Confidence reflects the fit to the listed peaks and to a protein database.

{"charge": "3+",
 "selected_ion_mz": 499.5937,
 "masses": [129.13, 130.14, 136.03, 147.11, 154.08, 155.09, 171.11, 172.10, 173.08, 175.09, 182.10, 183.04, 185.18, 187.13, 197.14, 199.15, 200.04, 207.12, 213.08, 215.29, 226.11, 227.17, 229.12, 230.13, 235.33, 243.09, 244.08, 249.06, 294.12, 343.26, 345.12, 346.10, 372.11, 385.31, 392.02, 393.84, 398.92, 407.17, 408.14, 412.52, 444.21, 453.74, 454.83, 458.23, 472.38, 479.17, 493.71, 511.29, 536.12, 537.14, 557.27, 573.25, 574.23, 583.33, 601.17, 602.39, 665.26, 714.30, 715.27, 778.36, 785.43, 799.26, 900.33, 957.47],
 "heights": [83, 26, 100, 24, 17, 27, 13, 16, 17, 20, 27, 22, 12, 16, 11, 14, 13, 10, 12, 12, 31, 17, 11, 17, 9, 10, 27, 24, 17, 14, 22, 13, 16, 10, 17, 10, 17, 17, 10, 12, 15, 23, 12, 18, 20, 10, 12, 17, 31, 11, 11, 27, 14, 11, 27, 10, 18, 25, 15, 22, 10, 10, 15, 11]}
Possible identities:
1. QAYIDKLEELM(ox)K (0.99)
Theoretical neutral mass: 1495.7592 Da
Backbone bonds with an ion: 8 of 11
Protein: Heat shock protein 105 kDa (Hsph1, Q66HA8)
Position in protein: 687-698
Precursor neutral mass: 1495.759 Da
Stretches of unproven order: Q1-I4
Matched peaks: y1-H2O = 129.13, imm(Y) = 136.03, y1 = 147.11, a2 = 172.10, y2 = 294.12, b3-H2O = 345.12, y3 = 407.17, y7++ = 453.74, b4-H2O = 458.23, b8-H2O++ = 472.38, precursor-H2O+++ = 493.71, y8++ = 511.29, y4 = 536.12, y4 isotope = 537.14, b5-H2O = 573.25, y5 = 665.26, y6 = 778.36

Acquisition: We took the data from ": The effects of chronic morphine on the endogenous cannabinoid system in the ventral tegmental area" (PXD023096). The specimen is from Rattus norvegicus. Recorded for this sample: strain: Sprague Dawley; material: ventral tegmental area tissue; extract: RIPA lysate, SDS-PAGE in-gel trypsin digest. Acquisition was done on Orbitrap Fusion Lumos. MS2 resolution: low (0.5 m/z tolerance).